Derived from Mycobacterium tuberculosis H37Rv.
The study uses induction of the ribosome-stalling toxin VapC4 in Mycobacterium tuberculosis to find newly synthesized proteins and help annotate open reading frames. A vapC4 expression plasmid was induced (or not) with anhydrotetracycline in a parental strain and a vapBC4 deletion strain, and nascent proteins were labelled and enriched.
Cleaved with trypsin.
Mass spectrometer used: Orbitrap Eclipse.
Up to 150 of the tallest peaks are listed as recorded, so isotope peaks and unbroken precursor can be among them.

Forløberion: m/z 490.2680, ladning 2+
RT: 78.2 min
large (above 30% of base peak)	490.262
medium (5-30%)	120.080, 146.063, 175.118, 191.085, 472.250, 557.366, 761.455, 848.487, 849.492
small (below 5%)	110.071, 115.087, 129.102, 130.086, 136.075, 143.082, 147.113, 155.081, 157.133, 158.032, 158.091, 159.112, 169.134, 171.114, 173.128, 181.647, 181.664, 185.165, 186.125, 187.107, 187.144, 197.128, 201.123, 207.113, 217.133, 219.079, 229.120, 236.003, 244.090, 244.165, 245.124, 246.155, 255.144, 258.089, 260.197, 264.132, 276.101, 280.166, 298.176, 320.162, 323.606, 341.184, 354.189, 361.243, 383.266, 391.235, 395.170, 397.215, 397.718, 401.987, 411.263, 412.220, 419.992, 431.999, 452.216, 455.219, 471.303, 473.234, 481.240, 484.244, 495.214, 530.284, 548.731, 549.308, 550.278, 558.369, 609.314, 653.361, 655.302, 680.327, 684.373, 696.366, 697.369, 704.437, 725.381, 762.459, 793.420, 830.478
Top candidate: MSGFPVTIK
Est. probability: 99%
Modifications: none | Intensity explained: 29% | Taxon: Mycobacterium tuberculosis | Stretches of unproven order: P5-V6
Fragment matches: 557.366 -> y5; 848.487 -> y8; 761.455 -> y7; 191.085 -> a2; 120.080 -> imm. F; 849.492 -> y8 isotope; 558.369 -> y5 isotope; 219.079 -> b2; 361.243 -> y3; 280.166 -> int(PVT-H2O); 298.176 -> int(PVT); 762.459 -> y7 isotope; 129.102 -> y1-H2O; 147.113 -> y1; 260.197 -> y2; 258.089 -> b3-H2O; 704.437 -> y6; 830.478 -> y8-H2O; 276.101 -> b3; 411.263 -> int(PVTI); 130.086 -> y1-NH3